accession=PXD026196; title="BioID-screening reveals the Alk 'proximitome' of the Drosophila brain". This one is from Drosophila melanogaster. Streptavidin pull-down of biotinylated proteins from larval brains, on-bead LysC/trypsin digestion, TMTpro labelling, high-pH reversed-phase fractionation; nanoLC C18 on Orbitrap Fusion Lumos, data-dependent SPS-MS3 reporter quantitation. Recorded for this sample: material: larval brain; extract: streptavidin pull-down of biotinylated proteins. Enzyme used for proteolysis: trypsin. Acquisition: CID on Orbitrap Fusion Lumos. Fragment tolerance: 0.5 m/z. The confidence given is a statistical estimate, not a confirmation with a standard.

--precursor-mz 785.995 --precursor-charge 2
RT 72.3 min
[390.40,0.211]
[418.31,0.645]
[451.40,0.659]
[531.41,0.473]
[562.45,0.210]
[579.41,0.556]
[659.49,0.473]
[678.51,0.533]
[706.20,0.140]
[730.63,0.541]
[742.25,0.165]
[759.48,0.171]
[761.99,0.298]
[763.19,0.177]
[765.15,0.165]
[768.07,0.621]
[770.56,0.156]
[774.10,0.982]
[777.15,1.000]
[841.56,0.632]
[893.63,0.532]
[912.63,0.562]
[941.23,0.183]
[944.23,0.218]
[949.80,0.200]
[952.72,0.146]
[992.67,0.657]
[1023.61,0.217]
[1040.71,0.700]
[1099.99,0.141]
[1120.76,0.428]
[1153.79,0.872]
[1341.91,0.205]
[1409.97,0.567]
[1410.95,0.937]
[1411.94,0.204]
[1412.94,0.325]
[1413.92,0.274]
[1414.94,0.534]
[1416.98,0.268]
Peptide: [+304.2071]-LIQAYVQK[+304.2071] (confident, 99%)
Modifications: a TMTpro tag on the N-terminus and a TMTpro tag on K8
Chemical formula: C61[13C]14H125N13[15N]4O18
Share of listed intensity explained: 58%
Backbone bonds with an ion: 7 of 7
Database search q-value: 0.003
Neutral mass: 1569.975 Da
Order taken from the database: none
Peak identities:
- precursor-H2O++, 777.15
- y7, 1153.79
- y6, 1040.71
- y1, 451.40
- b6, 992.67
- b1, 418.31
- y4, 841.56
- y5, 912.63
- y2, 579.41
- b4, 730.63
- y3, 678.51
- b5, 893.63
- b2, 531.41
- b3, 659.49
- b7, 1120.76
- y6-NH3, 1023.61
- a1, 390.40
- y2-NH3, 562.45